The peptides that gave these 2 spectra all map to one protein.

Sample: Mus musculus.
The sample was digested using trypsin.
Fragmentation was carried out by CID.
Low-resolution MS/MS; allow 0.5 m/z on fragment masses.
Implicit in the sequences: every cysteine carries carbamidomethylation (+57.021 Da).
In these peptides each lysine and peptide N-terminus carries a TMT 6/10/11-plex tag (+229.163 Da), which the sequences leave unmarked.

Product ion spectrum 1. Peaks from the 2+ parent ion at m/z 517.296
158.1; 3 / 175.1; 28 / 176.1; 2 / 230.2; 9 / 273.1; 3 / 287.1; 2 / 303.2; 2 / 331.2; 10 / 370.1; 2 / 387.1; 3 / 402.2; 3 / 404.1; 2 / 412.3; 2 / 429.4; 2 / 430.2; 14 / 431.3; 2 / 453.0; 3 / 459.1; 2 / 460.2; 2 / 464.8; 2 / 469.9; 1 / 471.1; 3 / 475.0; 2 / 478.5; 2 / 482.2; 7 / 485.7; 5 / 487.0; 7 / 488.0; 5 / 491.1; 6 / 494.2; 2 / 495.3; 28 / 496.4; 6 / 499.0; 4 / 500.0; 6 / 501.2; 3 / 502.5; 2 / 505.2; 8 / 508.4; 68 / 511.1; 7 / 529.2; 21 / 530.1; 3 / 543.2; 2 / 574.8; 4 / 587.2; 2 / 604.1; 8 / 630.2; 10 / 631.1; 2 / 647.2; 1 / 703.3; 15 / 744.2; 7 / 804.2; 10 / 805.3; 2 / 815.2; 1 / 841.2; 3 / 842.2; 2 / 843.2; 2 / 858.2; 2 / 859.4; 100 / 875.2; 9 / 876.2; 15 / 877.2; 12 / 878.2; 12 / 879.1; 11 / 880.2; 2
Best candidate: TVVTNDR - 99%
Annotation:
158.1; 3 <y1-NH3> / 175.1; 28 <y1> / 176.1; 2 <?> / 230.2; 9 <?> / 273.1; 3 <y2-NH3> / 287.1; 2 <?> / 303.2; 2 <a1> / 331.2; 10 <b1> / 370.1; 2 <?> / 387.1; 3 <y3-NH3> / 402.2; 3 <a2> / 404.1; 2 <?> / 412.3; 2 <?> / 429.4; 2 <?> / 430.2; 14 <b2> / 431.3; 2 <b2+i> / 453.0; 3 <?> / 459.1; 2 <?> / 460.2; 2 <?> / 464.8; 2 <?> / 469.9; 1 <?> / 471.1; 3 <?> / 475.0; 2 <?> / 478.5; 2 <?> / 482.2; 7 <?> / 485.7; 5 <?> / 487.0; 7 <?> / 488.0; 5 <?> / 491.1; 6 <?> / 494.2; 2 <?> / 495.3; 28 <?> / 496.4; 6 <?> / 499.0; 4 <?> / 500.0; 6 <?> / 501.2; 3 <?> / 502.5; 2 <?> / 505.2; 8 <y4> / 508.4; 68 <precursor-H2O²⁺> / 511.1; 7 <?> / 529.2; 21 <b3> / 530.1; 3 <b3+i> / 543.2; 2 <?> / 574.8; 4 <?> / 587.2; 2 <?> / 604.1; 8 <y5> / 630.2; 10 <b4> / 631.1; 2 <b4+i> / 647.2; 1 <?> / 703.3; 15 <y6> / 744.2; 7 <b5> / 804.2; 10 <?> / 805.3; 2 <?> / 815.2; 1 <?> / 841.2; 3 <?> / 842.2; 2 <?> / 843.2; 2 <?> / 858.2; 2 <?> / 859.4; 100 <b6> / 875.2; 9 <?> / 876.2; 15 <?> / 877.2; 12 <?> / 878.2; 12 <?> / 879.1; 11 <?> / 880.2; 2 <?>

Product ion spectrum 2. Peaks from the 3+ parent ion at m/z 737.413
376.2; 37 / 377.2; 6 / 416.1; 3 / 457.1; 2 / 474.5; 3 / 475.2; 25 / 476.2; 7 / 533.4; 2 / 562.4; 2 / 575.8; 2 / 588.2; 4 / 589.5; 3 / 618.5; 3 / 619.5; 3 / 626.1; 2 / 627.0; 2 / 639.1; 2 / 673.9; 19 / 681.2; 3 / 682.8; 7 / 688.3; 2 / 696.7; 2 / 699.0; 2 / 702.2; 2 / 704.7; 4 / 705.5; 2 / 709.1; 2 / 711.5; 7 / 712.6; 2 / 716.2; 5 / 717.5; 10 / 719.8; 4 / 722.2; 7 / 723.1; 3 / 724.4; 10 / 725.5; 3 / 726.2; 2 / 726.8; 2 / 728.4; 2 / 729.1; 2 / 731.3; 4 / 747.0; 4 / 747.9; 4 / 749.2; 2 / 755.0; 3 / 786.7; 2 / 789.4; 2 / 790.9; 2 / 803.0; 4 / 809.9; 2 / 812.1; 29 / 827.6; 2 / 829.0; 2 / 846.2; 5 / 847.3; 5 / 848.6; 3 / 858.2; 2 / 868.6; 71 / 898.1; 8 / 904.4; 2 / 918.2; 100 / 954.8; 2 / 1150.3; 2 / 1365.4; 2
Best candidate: EAEISDYLTIEELVK - 99%
Annotation:
376.2; 37 <y1> / 377.2; 6 <y1+i> / 416.1; 3 <?> / 457.1; 2 <?> / 474.5; 3 <?> / 475.2; 25 <y2> / 476.2; 7 <y2+i> / 533.4; 2 <?> / 562.4; 2 <?> / 575.8; 2 <?> / 588.2; 4 <y3> / 589.5; 3 <?> / 618.5; 3 <?> / 619.5; 3 <?> / 626.1; 2 <?> / 627.0; 2 <?> / 639.1; 2 <?> / 673.9; 19 <b10-H2O²⁺> / 681.2; 3 <?> / 682.8; 7 <b10²⁺> / 688.3; 2 <?> / 696.7; 2 <?> / 699.0; 2 <?> / 702.2; 2 <?> / 704.7; 4 <?> / 705.5; 2 <?> / 709.1; 2 <?> / 711.5; 7 <?> / 712.6; 2 <?> / 716.2; 5 <?> / 717.5; 10 <y4 or y10-H2O²⁺> / 719.8; 4 <?> / 722.2; 7 <?> / 723.1; 3 <?> / 724.4; 10 <?> / 725.5; 3 <?> / 726.2; 2 <y10²⁺> / 726.8; 2 <?> / 728.4; 2 <?> / 729.1; 2 <?> / 731.3; 4 <?> / 747.0; 4 <?> / 747.9; 4 <?> / 749.2; 2 <?> / 755.0; 3 <?> / 786.7; 2 <?> / 789.4; 2 <?> / 790.9; 2 <?> / 803.0; 4 <b12-H2O²⁺> / 809.9; 2 <?> / 812.1; 29 <b12²⁺> / 827.6; 2 <?> / 829.0; 2 <?> / 846.2; 5 <?> / 847.3; 5 <?> / 848.6; 3 <?> / 858.2; 2 <?> / 868.6; 71 <b13²⁺> / 898.1; 8 <?> / 904.4; 2 <?> / 918.2; 100 <b14²⁺> / 954.8; 2 <?> / 1150.3; 2 <?> / 1365.4; 2 <?>

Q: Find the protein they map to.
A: Plasma alpha-L-fucosidase (Fuca2, Q99KR8).

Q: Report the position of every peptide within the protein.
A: TVVTNDR (250-256), EAEISDYLTIEELVK (301-315).

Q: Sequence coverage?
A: Sequence coverage: 22/461 residues, 5%.